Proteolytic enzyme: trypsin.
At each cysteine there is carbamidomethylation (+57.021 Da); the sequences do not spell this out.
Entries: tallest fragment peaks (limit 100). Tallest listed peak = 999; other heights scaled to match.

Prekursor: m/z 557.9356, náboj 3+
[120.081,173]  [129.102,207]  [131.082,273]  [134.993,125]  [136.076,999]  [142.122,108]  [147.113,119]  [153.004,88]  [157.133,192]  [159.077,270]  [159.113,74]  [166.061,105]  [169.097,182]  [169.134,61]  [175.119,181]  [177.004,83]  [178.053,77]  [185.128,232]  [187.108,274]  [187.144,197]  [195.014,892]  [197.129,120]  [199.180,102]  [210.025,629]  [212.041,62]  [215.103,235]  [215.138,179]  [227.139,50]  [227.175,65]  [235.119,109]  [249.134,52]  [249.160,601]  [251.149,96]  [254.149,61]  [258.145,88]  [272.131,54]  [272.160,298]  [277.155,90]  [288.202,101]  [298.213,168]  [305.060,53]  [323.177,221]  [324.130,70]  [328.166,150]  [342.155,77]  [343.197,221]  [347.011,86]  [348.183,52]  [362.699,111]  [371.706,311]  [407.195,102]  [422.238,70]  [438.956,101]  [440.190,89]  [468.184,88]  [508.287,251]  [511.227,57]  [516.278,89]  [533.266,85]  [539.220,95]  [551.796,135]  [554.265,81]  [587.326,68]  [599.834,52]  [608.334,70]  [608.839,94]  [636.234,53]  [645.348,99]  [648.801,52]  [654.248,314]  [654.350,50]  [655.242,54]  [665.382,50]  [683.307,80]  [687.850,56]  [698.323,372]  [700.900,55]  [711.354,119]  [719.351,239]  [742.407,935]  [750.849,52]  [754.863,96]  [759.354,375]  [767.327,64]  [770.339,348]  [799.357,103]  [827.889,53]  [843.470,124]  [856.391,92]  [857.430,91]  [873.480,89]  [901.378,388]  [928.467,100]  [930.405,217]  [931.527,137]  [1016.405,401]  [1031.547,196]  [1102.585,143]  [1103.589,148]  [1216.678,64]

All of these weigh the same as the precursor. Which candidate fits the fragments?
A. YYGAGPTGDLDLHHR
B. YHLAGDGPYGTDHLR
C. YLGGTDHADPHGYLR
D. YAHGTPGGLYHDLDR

C, namely YLGGTDHADPHGYLR. Matched b and y ions stand at 3 for A, 3 for B, 14 for C and 4 for D.

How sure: 0.99
Assigned peaks:
136.076	imm(Y)
175.119	y1
249.160	a2
277.155	b2
288.202	y2
323.177	y5 2+
324.130	internal DHA
371.706	y6 2+
508.287	y4
533.266	y9 2+
645.348	y5
698.323	y13 2+
742.407	y6
754.863	y14 2+
857.430	y7
928.467	y8
930.405	b9